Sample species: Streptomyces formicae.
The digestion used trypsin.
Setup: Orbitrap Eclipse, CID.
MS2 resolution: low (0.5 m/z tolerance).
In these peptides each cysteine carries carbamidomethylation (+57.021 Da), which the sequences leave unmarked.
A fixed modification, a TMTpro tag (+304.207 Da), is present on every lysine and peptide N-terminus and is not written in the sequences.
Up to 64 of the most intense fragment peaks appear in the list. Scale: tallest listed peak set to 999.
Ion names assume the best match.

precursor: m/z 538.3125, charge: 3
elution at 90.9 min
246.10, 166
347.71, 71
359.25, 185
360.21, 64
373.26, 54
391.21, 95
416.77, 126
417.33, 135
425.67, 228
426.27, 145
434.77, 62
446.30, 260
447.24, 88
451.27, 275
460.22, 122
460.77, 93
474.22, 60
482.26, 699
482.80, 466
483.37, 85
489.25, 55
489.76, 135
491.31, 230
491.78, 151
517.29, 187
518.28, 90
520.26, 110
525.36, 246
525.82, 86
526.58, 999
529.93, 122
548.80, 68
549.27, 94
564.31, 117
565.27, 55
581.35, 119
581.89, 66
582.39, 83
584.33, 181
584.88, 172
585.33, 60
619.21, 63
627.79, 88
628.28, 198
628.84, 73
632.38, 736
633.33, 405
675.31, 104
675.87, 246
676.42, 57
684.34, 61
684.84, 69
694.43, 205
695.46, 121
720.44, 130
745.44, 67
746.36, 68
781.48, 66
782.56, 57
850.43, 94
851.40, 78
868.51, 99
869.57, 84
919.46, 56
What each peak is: 246.10 y_2 +AR; 359.25 y_3 +L; 446.30 y_4 +S; 517.29 y_5 +A; 632.38 y_6 +D; 745.44 y_7 +L; 373.26 y_7^2; 416.77 y_8^2 +S; 919.46 y_9 +S; 460.22 y_9^2; 581.35 b_2 +YL; 694.43 b_3 +L; 781.48 b_4 +S; 868.51 b_5 +S; 491.31 b_6^2 +L; 549.27 b_7^2 +D; 584.33 b_8^2 +A; 627.79 b_9^2 +S; 684.34 b_10^2 +L; 482.26 b_6-H2O^2; 360.21 y_3 M+1; 447.24 y_4 M+1; 633.33 y_6 M+1; 695.46 b_3 M+1
ID: YLLSSLDASLAR
Certainty: 99%
Modified residues: only the fixed ones
Elemental formula: C66[13C]7H122N16[15N]2O22
Precursor error: +0.0 ppm
Share of listed intensity explained: 44%
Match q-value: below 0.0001
Organism: Streptomyces formicae
Observed mass: 1611.916 Da
Residues the ladder does not order: Y1-L2, A11-R12